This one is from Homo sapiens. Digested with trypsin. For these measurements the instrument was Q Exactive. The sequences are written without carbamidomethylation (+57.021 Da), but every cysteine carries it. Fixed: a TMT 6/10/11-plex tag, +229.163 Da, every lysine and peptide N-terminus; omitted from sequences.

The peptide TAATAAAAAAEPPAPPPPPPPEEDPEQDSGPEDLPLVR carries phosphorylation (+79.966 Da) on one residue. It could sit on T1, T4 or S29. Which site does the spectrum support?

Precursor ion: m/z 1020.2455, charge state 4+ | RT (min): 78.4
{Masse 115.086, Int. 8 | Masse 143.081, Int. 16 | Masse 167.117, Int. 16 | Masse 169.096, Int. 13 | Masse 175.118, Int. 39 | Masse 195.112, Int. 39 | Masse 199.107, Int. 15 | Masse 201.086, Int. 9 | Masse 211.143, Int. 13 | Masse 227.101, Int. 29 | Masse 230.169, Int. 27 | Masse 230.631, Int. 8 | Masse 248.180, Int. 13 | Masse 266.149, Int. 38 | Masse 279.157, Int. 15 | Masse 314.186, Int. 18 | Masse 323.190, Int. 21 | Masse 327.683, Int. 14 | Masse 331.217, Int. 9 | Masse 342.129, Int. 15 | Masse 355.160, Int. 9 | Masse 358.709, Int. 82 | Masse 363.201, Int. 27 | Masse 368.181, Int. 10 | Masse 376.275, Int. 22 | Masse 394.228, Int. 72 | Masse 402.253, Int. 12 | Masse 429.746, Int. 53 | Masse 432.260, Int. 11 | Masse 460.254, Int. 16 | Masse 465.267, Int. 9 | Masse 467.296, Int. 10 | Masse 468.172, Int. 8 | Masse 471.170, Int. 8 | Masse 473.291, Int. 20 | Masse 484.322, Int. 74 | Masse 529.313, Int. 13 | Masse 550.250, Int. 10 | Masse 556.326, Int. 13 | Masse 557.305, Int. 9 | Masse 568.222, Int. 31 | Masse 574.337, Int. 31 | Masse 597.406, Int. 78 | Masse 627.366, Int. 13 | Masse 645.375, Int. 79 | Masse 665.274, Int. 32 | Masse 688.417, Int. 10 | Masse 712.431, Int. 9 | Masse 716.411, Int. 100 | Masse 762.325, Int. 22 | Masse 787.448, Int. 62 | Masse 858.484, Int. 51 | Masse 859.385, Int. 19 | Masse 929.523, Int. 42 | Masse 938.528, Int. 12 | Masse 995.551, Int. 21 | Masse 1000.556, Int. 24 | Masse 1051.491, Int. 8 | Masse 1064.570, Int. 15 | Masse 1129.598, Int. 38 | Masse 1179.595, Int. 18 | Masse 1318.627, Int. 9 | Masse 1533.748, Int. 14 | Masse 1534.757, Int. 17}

The site is S29, and the peptide is written TAATAAAAAAEPPAPPPPPPPEEDPEQDS[Phospho]GPEDLPLVR. b5 at 645.375, b6 at 716.411 and b7 at 787.448 can be explained by S29 but not by T4. The signal assigned to b5 at 645.375, b6 at 716.411 and b7 at 787.448 is compatible with S29 and not with T1.

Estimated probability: 0.99
Ion assignments: 115.086 (internal-AA-CO), 143.081 (internal-AA), 167.117 (internal-PP-CO), 169.096 (internal-PA), 175.118 (y1), 195.112 (internal-PP), 199.107 (internal-EP-CO), 201.086 (internal-AE), 211.143 (internal-LP), 227.101 (internal-EP), 230.169 (whole tag), 266.149 (internal-PPA), 331.217 (b1), 342.129 (internal-EDP), 355.160 (internal-PEQ), 363.201 (internal-PPAP), 402.253 (b2), 460.254 (internal-PPAPP), 467.296 (y4-NH3), 471.170 (internal-PEED), 473.291 (b3), 484.322 (y4), 550.250 (internal-PPPEE), 556.326 (b4-H2O), 557.305 (internal-PPAPPP), 568.222 (internal-PPEED), 574.337 (b4), 597.406 (y5), 627.366 (b5-H2O), 645.375 (b5), 665.274 (internal-PPPEED), 688.417 (a6), 712.431 (y6), 716.411 (b6), 787.448 (b7), 858.484 (b8), 929.523 (b9), 938.528 (y8), 995.551 (y9), 1000.556 (b10), 1064.570 (y10-H3PO4), 1129.598 (b11), 1179.595 (y11-H3PO4), 1533.748 (y14-H3PO4), 1534.757 (y14-H3PO4 13C)